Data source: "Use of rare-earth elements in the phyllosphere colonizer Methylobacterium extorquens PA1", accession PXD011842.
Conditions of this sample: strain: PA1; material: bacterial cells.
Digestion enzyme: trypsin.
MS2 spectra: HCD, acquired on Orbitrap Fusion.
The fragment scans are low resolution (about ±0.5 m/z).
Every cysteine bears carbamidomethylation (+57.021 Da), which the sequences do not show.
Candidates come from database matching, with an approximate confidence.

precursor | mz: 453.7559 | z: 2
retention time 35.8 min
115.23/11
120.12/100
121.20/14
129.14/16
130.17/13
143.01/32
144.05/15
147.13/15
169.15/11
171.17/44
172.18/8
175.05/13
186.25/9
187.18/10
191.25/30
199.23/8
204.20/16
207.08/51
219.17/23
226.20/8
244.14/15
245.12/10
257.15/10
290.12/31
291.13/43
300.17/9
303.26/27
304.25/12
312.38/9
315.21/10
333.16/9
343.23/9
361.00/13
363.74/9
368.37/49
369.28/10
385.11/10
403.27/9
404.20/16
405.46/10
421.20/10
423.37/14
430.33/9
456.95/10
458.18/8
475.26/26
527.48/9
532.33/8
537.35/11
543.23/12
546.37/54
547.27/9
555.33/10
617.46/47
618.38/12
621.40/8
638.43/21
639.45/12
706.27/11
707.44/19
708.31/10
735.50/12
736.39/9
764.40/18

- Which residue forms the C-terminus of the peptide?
  Lysine, i.e. K.

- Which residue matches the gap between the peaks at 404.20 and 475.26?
  With a residue mass of 71.04, alanine (A) matches the gap of 71.06.

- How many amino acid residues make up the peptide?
  Residue count: 10.

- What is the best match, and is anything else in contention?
  AAFAAAISGK
Conf.: almost certain, 99%

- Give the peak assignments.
  120.12 → Imm-F
143.01 → b2
147.13 → y1
204.20 → y2
290.12 → b3
291.13 → y3
333.16 → a4
343.23 → b4-H2O
404.20 → y4
475.26 → y5
546.37 → y6
547.27 → y6 isotope
617.46 → y7
618.38 → y7 isotope
764.40 → y8